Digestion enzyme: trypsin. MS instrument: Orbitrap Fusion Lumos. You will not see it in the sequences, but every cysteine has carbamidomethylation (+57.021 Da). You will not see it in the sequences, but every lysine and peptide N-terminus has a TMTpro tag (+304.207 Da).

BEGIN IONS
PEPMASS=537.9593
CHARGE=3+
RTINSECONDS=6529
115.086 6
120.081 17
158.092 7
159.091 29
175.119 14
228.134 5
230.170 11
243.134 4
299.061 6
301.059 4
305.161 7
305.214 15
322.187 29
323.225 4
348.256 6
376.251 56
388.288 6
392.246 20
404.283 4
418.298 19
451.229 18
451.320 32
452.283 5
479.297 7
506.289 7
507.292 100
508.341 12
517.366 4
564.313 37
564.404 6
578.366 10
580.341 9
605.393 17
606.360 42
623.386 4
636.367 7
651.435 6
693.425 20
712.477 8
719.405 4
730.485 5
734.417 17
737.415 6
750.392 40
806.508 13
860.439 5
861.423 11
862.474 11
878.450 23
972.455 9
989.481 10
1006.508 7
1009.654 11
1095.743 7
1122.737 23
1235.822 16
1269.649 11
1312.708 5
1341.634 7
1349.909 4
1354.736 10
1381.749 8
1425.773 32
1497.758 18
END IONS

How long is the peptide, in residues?
Length: 10 residues.

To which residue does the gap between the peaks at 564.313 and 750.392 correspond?
The spacing comes out at 186.079. That corresponds to tryptophan (W), residue mass 186.079.

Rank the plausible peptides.
AMVQQWLEFR
Assignment confidence: 99%
Alternatives: none in contention

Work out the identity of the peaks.
  120.081 immonium F
  158.092 y(1)-17
  159.091 immonium W
  175.119 y(1)
  228.134 VQ internal
  243.134 LE internal
  305.161 y(2)-17
  305.214 intact tag
  322.187 y(2)
  348.256 a(1)
  376.251 b(1)
  451.229 y(3)
  479.297 a(2)
  507.292 b(2)
  564.313 y(4)
  578.366 a(3)
  606.360 b(3)
  734.417 b(4)
  750.392 y(5)
  860.439 y(6)-18
  861.423 y(6)-17
  862.474 b(5)
  878.450 y(6)
  989.481 y(7)-17
  1006.508 y(7)

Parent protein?
Eukaryotic translation elongation factor 1 epsilon-1 (Eef1e1, Q9D1M4), residues 69 to 78.

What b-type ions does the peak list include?
b1, b2, b3, b4 and b5.